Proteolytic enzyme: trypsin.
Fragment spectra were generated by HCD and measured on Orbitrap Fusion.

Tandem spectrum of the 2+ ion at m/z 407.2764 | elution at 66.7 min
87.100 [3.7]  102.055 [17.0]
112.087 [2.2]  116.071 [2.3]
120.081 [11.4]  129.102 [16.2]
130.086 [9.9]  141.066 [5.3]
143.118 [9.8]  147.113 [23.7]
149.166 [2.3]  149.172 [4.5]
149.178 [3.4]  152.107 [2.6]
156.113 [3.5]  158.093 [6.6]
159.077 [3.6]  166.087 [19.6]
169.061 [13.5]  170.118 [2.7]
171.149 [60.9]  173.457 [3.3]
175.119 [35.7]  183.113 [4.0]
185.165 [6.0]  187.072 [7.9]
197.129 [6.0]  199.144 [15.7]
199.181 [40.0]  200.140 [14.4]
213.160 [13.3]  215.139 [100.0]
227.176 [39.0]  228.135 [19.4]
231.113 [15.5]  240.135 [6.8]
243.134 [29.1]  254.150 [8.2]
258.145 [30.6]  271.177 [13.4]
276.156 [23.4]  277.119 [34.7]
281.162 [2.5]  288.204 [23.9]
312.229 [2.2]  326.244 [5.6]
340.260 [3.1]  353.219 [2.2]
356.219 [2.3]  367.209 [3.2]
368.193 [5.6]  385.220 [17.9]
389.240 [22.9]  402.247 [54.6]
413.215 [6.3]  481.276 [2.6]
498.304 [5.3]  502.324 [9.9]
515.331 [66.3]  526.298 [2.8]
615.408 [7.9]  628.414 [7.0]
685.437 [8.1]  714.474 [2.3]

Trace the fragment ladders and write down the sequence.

Precursor m/z 407.2764 at 2+ works out to 812.538 Da neutral mass.

Beginning at water plus a proton (19.018), read the y ions from the C-terminus:
y1 147.113: +128.095 = K
y2 276.156: +129.043 = E
y3 389.240: +113.084 = L/I
y4 502.324: +113.084 = L/I
y5 615.408: +113.084 = L/I
y6 714.474: +99.066 = V
Between the last y ion and the whole peptide (MH+): 99.07 = V

Here is the b series, read from the N-terminus and starting from a proton (1.007):
b2 199.144: +198.137 = tentatively V + V
b3 312.229: +113.085 = L/I

So the match is VVLIIEK, and its mass works out to 812.537 Da. The masses do not tell L from I, so that choice is not read from the ladders.

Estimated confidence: 99%
Labelled peaks: 147.113 is y1, 276.156 is y2, 389.240 is y3, 502.324 is y4, 615.408 is y5, 714.474 is y6, 199.144 is b2, 312.229 is b3, 129.102 is y1-H2O, 130.086 is y1-NH3, 258.145 is y2-H2O, 171.149 is a2, 326.244 is internal VLI, 340.260 is internal LII, 356.219 is internal IIE, 102.055 is imm(E)
Likely interfering peptide: EGILNIR (2+, m/z 407.74): 175.119 is y1, 187.072 is b2, 288.204 is y2, 402.247 is y3, 515.331 is y4, 628.414 is y5, 685.437 is y6